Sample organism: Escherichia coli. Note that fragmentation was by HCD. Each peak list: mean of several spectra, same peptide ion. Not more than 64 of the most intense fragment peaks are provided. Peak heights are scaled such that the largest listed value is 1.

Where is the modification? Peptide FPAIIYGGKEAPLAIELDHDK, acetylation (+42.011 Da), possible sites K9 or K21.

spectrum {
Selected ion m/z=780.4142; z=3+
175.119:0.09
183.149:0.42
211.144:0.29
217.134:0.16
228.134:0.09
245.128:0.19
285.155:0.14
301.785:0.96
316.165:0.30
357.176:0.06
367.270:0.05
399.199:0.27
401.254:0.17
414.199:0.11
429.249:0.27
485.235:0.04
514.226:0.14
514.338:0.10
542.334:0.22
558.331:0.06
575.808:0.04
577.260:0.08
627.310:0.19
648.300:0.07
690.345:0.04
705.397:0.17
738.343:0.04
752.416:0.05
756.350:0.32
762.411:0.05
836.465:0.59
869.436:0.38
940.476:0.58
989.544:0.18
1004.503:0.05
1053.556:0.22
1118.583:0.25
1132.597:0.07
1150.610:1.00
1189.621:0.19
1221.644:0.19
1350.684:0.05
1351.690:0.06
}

Localization to K9 is in line with y7+ at 869.436, y8+ at 940.476 and y10+ at 1150.610; localization to K21 is not. K9 is the site: FPAIIYGGK(ac)EAPLAIELDHDK.

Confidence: 98%
Annotated peaks:
- y3+, 399.199
- y4+, 514.226
- y5+, 627.310
- y6+, 756.350
- y7+, 869.436
- y8+, 940.476
- y9+, 1053.556
- y10+, 1150.610
- y10++, 575.808
- y11+, 1221.644
- y12+, 1350.684
- b2+, 245.128
- b3+, 316.165
- b4+, 429.249
- b5+, 542.334
- b6+, 705.397
- b7+, 762.411
- b9+, 989.544
- b10+, 1118.583
- b11+, 1189.621
- y6-H2O+, 738.343
- y10-H2O+, 1132.597
- a2+, 217.134
- a4+, 401.254
- a5+, 514.338
- int. PL-CO, 183.149
- int. PL, 211.144
- int. GK(ac), 228.134
- int. GGK(ac), 285.155
- int. GK(ac)E, 357.176
- int. GGK(ac)E, 414.199
- int. PAIIY, 558.331
- y12+ 13C, 1351.690